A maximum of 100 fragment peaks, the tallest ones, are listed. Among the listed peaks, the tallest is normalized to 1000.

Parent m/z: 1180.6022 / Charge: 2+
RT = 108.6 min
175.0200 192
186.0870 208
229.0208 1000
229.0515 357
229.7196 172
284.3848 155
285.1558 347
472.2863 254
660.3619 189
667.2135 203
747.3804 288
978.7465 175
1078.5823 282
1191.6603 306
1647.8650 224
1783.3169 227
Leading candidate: NAVLDEANNDILAFLSGMPVTR
Probability: 0.90
Modifications: none | Elemental formula: C102H166N28O34S | Theoretical neutral mass: 2359.1842 Da | Mass error: +2.4 ppm | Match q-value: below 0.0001 | Protein's organism: Homo sapiens | Neutral mass: 2359.190 Da | Residues whose order the peaks leave open: N1-A2, L4-A7, N8-I11, A13-L15, G17-M18, P19-R22
Assignments: 186.0870 -> b2 | 285.1558 -> b3 | 472.2863 -> y4 | 660.3619 -> y6 | 747.3804 -> y7 | 1078.5823 -> y10 | 1191.6603 -> y11 | 1647.8650 -> y15

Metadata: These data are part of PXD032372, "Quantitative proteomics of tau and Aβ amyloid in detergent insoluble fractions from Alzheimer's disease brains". The specimen is from Homo sapiens. Sample conditions: material: frontal cortex; clinical group: Alzheimer's disease. Digestion of the proteins employed trypsin. Instrument used: Orbitrap Eclipse. Fragmentation used: HCD.